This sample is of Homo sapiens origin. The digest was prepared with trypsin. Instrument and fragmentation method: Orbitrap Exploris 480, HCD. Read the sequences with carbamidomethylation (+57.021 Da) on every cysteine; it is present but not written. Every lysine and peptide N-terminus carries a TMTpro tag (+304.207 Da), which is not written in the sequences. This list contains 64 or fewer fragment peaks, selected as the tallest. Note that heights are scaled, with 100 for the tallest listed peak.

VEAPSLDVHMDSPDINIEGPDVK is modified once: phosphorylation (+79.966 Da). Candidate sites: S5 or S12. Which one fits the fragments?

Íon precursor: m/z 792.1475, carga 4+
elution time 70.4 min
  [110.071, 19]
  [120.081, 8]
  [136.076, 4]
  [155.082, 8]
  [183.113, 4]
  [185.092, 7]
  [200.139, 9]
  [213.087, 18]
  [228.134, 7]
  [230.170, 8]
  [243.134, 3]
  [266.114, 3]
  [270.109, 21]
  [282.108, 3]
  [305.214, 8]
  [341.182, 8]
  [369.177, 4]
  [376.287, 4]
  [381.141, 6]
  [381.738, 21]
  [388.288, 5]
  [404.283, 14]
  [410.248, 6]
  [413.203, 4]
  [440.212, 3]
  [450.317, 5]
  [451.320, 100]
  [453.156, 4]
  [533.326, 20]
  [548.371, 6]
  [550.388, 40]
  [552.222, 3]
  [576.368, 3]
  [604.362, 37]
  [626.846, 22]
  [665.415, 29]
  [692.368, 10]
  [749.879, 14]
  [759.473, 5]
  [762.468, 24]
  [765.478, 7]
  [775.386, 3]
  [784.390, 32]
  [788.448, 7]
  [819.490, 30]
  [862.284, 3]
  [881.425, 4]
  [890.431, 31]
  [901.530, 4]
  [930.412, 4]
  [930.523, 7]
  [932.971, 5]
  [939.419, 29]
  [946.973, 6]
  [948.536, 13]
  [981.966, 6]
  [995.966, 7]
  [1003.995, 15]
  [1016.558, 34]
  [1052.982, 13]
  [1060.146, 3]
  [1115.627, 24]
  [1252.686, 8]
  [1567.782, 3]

The location is S12: VEAPSLDVHMDS(+79.97)PDINIEGPDVK. Looking at b9++ at 626.846, b7 at 1016.558 and b8 at 1115.627, the match is with S12, not with S5.

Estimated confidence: 99%
Explained peaks:
H immonium: 110.071
GP internal: 155.082
PS internal: 185.092
IN-CO internal: 200.139
PD internal: 213.087
IN internal: 228.134
IE internal: 243.134
GPD internal: 270.109
cleaved tag: 305.214
GPDV internal: 369.177
a1: 376.287
y4++: 381.738
b1: 404.283
y5++: 410.248
PSLD internal: 413.203
PDIN internal: 440.212
y1: 451.320
b2: 533.326
y2: 550.388
a3: 576.368
b3: 604.362
b9++: 626.846
y3: 665.415
b10++: 692.368
b11++: 749.879
y4: 762.468
b12-H3PO4++: 784.390
b5: 788.448
y5: 819.490
b14-H3PO4++: 890.431
b6: 901.530
b14-H2O++: 930.412
y6-H2O: 930.523
b14++: 939.419
b15-H3PO4++: 946.973
y6: 948.536
b15++: 995.966
b16-H3PO4++: 1003.995
b7: 1016.558
b16++: 1052.982
b8: 1115.627
b9: 1252.686
b12-H3PO4: 1567.782